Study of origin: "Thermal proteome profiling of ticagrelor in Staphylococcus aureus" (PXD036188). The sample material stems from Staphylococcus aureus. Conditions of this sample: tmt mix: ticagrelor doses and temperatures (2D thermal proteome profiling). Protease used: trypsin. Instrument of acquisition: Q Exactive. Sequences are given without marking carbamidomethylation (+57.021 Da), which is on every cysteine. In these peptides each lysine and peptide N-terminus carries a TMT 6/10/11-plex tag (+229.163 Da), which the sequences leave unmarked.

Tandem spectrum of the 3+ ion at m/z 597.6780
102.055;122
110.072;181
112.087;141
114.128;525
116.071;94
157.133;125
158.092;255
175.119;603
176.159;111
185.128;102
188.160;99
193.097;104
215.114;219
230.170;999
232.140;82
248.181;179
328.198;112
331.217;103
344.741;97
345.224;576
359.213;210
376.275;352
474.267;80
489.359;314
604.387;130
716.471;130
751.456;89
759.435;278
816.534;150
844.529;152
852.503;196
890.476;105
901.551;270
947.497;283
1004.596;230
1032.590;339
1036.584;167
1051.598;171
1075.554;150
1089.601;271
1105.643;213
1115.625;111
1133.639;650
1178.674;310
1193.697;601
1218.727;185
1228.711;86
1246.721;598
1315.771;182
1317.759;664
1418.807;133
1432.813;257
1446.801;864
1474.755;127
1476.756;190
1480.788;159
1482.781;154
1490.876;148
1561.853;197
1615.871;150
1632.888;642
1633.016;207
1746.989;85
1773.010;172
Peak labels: 175.119 -> y1, 232.140 -> y2, 345.224 -> y3, 474.267 -> y4, 759.435 -> y7, 890.476 -> y8, 947.497 -> y9, 1075.554 -> y10, 1432.813 -> y11, 359.213 -> b1, 716.471 -> b2, 844.529 -> b3, 901.551 -> b4, 1032.590 -> b5, 1133.639 -> b6, 1246.721 -> b7, 1317.759 -> b8, 1446.801 -> b9, 158.092 -> y1-17, 215.114 -> y2-17, 328.198 -> y3-17, 1115.625 -> b6-18, 1228.711 -> b7-18, 331.217 -> a1, 816.534 -> a3, 1004.596 -> a5, 1105.643 -> a6, 1218.727 -> a7, 1418.807 -> a9, 157.133 -> int(LA-28), 185.128 -> int(LA), 102.055 -> imm(E), 112.087 -> imm(R-17), 230.170 -> whole tag
First choice: EKQGMTLAELGR, probability 0.99
Mods: only the fixed ones | Formula: C71[13C]8H137N19[15N]2O23S | Explained intensity: 60% | Bonds covered: 11 of 11 | Protein match: Helix-turn-helix domain-containing protein (CNH36_01500, A0A0E7YIA0) | Protein's organism: Staphylococcus aureus | Measured neutral mass: 1790.012 Da